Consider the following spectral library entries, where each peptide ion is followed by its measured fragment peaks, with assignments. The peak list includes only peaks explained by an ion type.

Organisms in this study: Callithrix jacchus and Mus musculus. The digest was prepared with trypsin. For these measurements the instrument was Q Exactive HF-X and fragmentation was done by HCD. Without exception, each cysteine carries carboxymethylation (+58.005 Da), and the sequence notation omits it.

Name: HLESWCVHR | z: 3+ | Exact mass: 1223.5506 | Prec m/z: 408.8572
         m/z         相対強度           帰属
      86.097          999 immonium L/I
     102.055           55   immonium E
     110.071          764   immonium H
     112.087           59 immonium R-NH3
     159.091          478   immonium W
     175.119          443          y1+
     206.128           37         y3++
     215.139           77 internal LE-CO
     223.155          142          a2+
     243.131           40  internal LE
     251.149          198          b2+
     312.178          268          y2+
     362.181          132      b3-H2O+
     380.191           40          b3+
     411.245          200          y3+
     449.216           43      b4-H2O+
     467.223           98          b4+
     572.257          283          y4+
How sure: firm

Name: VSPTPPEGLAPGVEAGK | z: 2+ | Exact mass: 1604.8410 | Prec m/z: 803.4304
         m/z         相対強度           帰属
     129.102          324      y1-H2O+
     130.086           97      y1-NH3+
     147.113          226          y1+
     204.134          118          y2+
     275.171          121          y3+
     324.153           54 internal PPE
     385.207           51          b4+
     562.795           80        y12++
     611.326          999        y13++
     657.355          329          y7+
     728.397          104          y8+
    1124.594          232         y12+
    1221.647          386         y13+
How sure: firm